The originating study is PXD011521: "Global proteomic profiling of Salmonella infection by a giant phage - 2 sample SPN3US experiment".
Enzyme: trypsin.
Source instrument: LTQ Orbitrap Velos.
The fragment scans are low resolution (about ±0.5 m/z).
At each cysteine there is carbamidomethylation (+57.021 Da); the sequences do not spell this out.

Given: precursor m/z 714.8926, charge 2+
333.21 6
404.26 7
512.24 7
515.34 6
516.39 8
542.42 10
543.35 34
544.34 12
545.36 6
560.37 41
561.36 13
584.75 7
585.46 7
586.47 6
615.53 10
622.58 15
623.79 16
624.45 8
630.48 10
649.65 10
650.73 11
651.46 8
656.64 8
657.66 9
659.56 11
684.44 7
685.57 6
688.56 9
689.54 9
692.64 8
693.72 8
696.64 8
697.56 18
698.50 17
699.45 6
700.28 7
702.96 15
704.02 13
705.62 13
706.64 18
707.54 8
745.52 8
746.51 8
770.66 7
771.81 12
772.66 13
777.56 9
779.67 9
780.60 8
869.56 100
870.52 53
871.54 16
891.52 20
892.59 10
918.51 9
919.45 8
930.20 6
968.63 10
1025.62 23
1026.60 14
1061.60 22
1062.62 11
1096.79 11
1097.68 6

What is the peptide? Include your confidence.
GQFAGVPLNLLGDK [99%]

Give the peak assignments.
333.21 -> b3 | 404.26 -> b4 | 542.42 -> b6-H2O | 543.35 -> b6-NH3 | 544.34 -> b6-NH3 isotope | 560.37 -> b6 | 561.36 -> b6 isotope | 622.58 -> y12++ | 659.56 -> y6 | 770.66 -> b8 | 772.66 -> y7 | 869.56 -> y8 | 870.52 -> y8 isotope | 968.63 -> y9 | 1025.62 -> y10 | 1026.60 -> y10 isotope | 1096.79 -> y11 | 1097.68 -> y11 isotope